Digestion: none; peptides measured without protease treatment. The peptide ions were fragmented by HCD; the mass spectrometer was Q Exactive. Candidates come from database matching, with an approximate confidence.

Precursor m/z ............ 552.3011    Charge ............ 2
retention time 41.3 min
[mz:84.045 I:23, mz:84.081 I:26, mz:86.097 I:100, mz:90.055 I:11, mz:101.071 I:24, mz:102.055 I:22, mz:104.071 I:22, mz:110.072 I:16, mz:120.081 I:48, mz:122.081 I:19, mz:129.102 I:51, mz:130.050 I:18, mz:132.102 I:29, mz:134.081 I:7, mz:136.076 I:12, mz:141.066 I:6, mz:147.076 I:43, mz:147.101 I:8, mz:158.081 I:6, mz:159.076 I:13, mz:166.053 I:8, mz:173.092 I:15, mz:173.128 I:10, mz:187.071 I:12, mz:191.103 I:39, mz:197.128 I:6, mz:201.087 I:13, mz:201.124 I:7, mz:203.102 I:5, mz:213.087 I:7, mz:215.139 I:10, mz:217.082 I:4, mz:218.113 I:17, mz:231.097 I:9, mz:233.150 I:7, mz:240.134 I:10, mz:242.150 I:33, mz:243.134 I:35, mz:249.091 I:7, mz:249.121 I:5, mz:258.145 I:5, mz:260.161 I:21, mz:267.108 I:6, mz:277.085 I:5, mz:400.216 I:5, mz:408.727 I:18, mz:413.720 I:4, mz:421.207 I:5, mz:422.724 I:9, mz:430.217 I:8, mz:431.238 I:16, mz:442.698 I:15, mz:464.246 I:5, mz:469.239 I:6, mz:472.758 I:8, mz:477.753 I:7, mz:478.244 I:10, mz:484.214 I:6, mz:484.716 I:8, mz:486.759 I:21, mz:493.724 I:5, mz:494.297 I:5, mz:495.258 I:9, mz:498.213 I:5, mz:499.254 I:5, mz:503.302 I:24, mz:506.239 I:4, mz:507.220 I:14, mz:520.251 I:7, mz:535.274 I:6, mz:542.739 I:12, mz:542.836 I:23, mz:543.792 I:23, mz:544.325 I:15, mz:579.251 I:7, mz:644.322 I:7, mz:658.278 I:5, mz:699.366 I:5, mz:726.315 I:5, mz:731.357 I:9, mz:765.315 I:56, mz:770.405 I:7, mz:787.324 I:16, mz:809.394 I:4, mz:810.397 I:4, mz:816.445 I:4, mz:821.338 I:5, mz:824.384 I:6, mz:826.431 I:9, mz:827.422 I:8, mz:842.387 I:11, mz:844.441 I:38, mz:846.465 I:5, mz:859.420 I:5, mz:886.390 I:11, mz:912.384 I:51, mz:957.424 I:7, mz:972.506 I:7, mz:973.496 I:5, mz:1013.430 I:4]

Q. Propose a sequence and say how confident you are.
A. KEKEESIQL (99%)

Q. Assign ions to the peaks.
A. {"132.10": "y1", "260.16": "y2", "846.47": "y7", "258.15": "b2", "644.32": "b5", "731.36": "b6", "844.44": "b7", "422.72": "b7++", "972.51": "b8", "486.76": "b8++", "242.15": "y2-H2O", "243.13": "y2-NH3", "240.13": "b2-H2O", "826.43": "b7-H2O", "827.42": "b7-NH3", "413.72": "b7-H2O++", "477.75": "b8-H2O++", "478.24": "b8-NH3++", "816.45": "a7", "543.79": "precursor-NH3++", "84.05": "immonium E-H2O", "84.08": "immonium K-NH3", "86.10": "immonium L/I", "101.07": "immonium Q", "102.06": "immonium E"}